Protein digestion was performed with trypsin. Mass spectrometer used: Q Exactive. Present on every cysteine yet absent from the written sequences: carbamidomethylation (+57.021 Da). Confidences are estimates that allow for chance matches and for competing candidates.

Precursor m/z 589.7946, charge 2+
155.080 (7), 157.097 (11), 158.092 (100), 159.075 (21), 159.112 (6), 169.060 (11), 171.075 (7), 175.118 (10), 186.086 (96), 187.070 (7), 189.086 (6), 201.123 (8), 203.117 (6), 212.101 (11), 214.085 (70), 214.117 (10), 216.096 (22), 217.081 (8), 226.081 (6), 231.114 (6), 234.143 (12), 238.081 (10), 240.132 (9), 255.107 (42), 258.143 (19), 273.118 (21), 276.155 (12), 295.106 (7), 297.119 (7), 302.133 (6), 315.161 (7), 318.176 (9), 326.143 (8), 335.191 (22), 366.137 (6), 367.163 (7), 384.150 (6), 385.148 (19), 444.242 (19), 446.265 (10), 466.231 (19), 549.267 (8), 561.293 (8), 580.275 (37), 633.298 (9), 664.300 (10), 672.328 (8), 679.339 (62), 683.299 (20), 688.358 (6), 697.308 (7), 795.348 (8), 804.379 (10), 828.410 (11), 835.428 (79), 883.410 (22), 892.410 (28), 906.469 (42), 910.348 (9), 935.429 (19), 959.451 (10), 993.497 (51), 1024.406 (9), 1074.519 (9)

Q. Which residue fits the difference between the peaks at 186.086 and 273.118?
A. Gap of 87.032 observed, consistent with residue mass 87.032 for serine (S).

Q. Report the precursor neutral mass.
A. The value is 1177.575 Da, the product of (m/z − 1.00728) and 2.

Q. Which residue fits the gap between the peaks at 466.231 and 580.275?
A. The match is asparagine (N): gap 114.044, residue mass 114.043.

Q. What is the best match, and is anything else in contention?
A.
  NASAGVVNMTSK (prob. 99%)

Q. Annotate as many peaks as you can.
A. 234.143 [y_2 +SK]; 335.191 [y_3 +T]; 466.231 [y_4 +M]; 580.275 [y_5 +N]; 679.339 [y_6 +V]; 835.428 [y_8 +GV]; 906.469 [y_9 +A]; 993.497 [y_10 +S]; 186.086 [b_2 +NA]; 273.118 [b_3 +S]; 169.060 [b_2-NH3]; 255.107 [b_3-H2O]; 326.143 [b_4-H2O]; 384.150 [b_5-NH3]; 158.092 [a_2]; 157.097 [int(GV)]; 159.075 [int(AS)]; 171.075 [int(TS-H2O)]; 189.086 [int(TS)]; 214.117 [int(VN)]; 216.096 [int(SAG)]